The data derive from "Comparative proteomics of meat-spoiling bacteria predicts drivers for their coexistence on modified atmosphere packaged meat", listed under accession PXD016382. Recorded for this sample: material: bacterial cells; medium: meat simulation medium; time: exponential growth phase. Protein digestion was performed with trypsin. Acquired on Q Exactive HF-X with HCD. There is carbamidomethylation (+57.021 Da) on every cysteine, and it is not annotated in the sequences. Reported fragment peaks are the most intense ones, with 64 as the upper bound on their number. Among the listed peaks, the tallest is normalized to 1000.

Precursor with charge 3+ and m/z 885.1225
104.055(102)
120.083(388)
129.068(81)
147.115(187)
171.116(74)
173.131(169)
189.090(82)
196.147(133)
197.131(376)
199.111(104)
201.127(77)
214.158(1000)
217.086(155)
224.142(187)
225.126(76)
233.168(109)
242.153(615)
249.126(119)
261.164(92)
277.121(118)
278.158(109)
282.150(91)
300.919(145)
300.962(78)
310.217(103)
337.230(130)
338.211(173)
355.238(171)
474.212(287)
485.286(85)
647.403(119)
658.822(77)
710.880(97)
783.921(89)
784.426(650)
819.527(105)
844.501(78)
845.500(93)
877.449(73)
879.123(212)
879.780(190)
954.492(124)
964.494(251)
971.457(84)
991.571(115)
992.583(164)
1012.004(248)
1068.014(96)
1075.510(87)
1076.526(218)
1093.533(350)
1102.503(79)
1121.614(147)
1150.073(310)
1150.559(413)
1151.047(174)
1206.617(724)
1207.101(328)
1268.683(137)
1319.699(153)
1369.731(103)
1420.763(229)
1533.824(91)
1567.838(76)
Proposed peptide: QIIFEDNEMLTILESDDKQLMK - 99%
PTMs: none | Elemental formula: C115H189N27O40S2 | Matched intensity: 62% | Taxon: Brochothrix thermosphacta | Observed mass: 2652.346 Da
Ions assigned: 104.06 imm(M) | 120.08 imm(F) | 147.12 y1 | 189.09 int ES-CO | 214.16 a2 | 217.09 int ES | 224.14 b2-H2O | 225.13 b2-NH3 | 233.17 int IF-CO | 242.15 b2 | 249.13 int FE-CO | 261.16 int IF | 277.12 int FE | 278.16 y2 | 337.23 b3-H2O | 338.21 b3-NH3 | 355.24 b3 | 485.29 b4-NH3 | 647.40 y5 | 710.88 y12^2 | 877.45 y7 | 879.12 prec-H2O^3 | 954.49 y16^2 | 964.49 y8 | 971.46 b8-H2O | 1012.00 y17^2 | 1068.01 b18^2 | 1075.51 y9-H2O | 1076.53 y18^2 | 1093.53 y9 | 1102.50 b9-H2O | 1150.07 y19^2 | 1206.62 y10 | 1319.70 y11 | 1420.76 y12 | 1533.82 y13